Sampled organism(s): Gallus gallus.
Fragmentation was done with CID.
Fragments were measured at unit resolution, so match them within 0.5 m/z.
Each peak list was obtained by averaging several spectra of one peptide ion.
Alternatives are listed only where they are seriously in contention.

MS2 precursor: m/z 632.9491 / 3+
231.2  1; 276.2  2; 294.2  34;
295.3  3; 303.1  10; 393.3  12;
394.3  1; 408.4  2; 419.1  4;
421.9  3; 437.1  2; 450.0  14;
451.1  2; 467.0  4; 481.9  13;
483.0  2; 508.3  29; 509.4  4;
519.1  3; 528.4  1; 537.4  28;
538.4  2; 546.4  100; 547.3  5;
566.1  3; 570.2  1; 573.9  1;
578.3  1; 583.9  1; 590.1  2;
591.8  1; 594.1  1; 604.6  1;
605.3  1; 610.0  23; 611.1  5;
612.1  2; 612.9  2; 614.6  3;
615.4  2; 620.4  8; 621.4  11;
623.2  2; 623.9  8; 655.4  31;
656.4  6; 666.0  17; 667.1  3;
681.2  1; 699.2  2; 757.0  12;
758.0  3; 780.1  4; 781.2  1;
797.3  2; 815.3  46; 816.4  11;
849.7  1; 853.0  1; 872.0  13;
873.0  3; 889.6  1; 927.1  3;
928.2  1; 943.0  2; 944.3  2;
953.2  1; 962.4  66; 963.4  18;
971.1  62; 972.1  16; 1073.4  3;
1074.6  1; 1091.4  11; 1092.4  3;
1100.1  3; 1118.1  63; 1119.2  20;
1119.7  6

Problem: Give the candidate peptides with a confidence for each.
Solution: MGSIGAASMEFC(cam)FDVFK (0.99)

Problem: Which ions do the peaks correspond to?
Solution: y2 at 294.2, y3 at 393.3, y3 13C at 394.3, y6 2+ at 408.4, y7 2+ at 481.9, y4 at 508.3, y4 13C at 509.4, y8-H2O 2+ at 537.4, y8 2+ at 546.4, y5 at 655.4, y5 13C at 656.4, y6-H2O at 797.3, y6 at 815.3, y6 13C at 816.4, y7 at 962.4, y7 13C at 963.4, y8 at 1091.4, y8 13C at 1092.4

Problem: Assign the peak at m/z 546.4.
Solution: Peak at m/z 546.4, assigned y8 2+: the last 8 residues (EFCFDVFK), charge 2+.

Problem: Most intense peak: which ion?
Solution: The peak at m/z 546.4 is the ion y8 2+, which here means the last 8 residues (EFCFDVFK), charge 2+.

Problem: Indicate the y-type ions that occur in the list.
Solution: y2, y3, y4, y5, y6, y7 and y8.